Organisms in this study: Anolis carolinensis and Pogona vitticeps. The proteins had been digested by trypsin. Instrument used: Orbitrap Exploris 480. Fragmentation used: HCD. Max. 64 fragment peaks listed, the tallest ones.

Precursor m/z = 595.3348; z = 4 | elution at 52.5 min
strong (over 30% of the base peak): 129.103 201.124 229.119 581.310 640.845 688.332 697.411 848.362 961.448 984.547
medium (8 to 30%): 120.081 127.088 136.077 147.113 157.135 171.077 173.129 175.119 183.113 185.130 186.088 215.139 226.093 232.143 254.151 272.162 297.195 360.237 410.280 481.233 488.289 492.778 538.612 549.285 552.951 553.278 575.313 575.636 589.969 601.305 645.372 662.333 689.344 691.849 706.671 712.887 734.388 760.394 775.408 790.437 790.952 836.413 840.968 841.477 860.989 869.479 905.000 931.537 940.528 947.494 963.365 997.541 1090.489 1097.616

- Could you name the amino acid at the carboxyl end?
  Arginine, symbol R.

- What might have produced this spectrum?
  1. ISAINAAGTGEPAKIPNVEIKER | 99%

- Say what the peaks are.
  a2 173.129; y1 175.119; b2-H2O 183.113; b2 201.124; b3-H2O 254.151; b3 272.162; internal PAK 297.195; internal PAKI 410.280; y8 2+ 492.778; y12 2+ 697.411; y14 2+ 790.437; y15 2+ 840.968; y15 2+ isotope 841.477; y16 2+ 869.479; y17 2+ 905.000; y18 2+ 940.528; y8 984.547; y19 2+ 997.541

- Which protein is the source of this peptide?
  Titin (TTN, A0ABM5EUM0, Pogona vitticeps), residues 22822 to 22844.

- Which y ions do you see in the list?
  y1, y8, y12, y14, y15, y16, y17, y18 and y19.